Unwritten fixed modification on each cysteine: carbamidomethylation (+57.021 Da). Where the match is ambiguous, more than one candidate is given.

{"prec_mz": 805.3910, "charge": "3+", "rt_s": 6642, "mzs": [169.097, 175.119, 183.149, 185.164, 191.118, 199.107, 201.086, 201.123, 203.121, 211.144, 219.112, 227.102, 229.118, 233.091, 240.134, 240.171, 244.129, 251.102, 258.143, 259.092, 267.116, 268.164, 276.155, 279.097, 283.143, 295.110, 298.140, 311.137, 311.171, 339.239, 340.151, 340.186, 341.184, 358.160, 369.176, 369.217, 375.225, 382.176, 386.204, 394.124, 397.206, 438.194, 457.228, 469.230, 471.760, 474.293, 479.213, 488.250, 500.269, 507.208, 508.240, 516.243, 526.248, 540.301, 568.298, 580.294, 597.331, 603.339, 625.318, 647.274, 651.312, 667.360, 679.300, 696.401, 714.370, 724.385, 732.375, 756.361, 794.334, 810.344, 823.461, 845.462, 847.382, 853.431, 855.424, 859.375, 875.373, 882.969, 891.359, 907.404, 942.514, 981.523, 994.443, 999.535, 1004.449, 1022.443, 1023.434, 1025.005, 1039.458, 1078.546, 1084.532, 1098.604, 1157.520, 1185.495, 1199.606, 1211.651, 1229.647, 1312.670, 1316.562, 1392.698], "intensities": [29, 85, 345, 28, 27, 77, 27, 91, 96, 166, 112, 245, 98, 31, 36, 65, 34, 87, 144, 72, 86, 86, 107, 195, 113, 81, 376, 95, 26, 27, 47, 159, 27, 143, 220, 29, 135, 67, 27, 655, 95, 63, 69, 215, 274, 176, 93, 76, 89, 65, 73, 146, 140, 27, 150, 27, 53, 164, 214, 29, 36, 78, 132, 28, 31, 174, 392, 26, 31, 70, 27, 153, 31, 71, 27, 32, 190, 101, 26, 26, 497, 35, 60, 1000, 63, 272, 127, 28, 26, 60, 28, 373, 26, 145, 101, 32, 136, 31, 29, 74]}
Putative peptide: YDDLPEAAFYMVGPIEEVVEK
Assignment confidence: confident, 99%
PTMs: none; Calculated mass: 2413.1399 Da; Bond coverage: 15 of 20; Protein: ATP synthase subunit beta (PANT1444_LOCUS20575, A0A7S0I4T9); Protein positions: 466-486; Organism: Phaeocystis antarctica
Assignments: 999.535: y9, 394.124: b3, 942.514: y8, 732.375: y6, 298.140: internal-PEA, 1098.604: y10, 183.149: internal-LP-CO, 471.760: y8++, 1022.443: b9, 227.102: internal-PE, 369.176: internal-PEAA, 469.230: internal-PIEE, 279.097: b2, 875.373: b8, 474.293: y4, 211.144: internal-LP, 603.339: y5, 340.186: internal-LPE, 845.462: y7, 568.298: internal-PIEEV, 516.243: internal-PEAAF, 1185.495: b10, 258.143: y2-H2O, 358.160: internal-EEV, 1229.647: y11, 375.225: y3, 283.143: internal-FY-CO, 219.112: internal-AF, 276.155: y2, 229.118: internal-DL, 397.206: internal-GPIE, 311.137: internal-FY, 479.213: a4, 201.123: internal-DL-CO, 500.269: y9++, 251.102: a2, 268.164: internal-GPI, 267.116: internal-YM-CO, 295.110: internal-YM, 199.107: internal-PE-CO, 1392.698: y12, 259.092: internal-EE, 457.228: internal-EEVV, 382.176: internal-AFY, 507.208: b4, 1004.449: b9-H2O, 340.151: internal-EEV-H2O, 981.523: y9-H2O, 1211.651: y11-H2O, 714.370: y6-H2O, 847.382: a8, 1316.562: b11, 201.086: internal-EA, 191.118: internal-AF-CO, 1157.520: a10

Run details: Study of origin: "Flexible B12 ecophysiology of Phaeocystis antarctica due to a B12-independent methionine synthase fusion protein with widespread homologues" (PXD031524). Sample species: Phaeocystis antarctica. The study examines how the Antarctic haptophyte Phaeocystis antarctica responds to a matrix of iron and vitamin B12 conditions, testing whether it requires B12. Cultures were analysed by label-free shotgun proteomics with proteogenomics, which detected a B12-independent methionine synthase fusion protein (MetE-fusion). Proteins were proteolysed with trypsin. Which instrument? Q Exactive.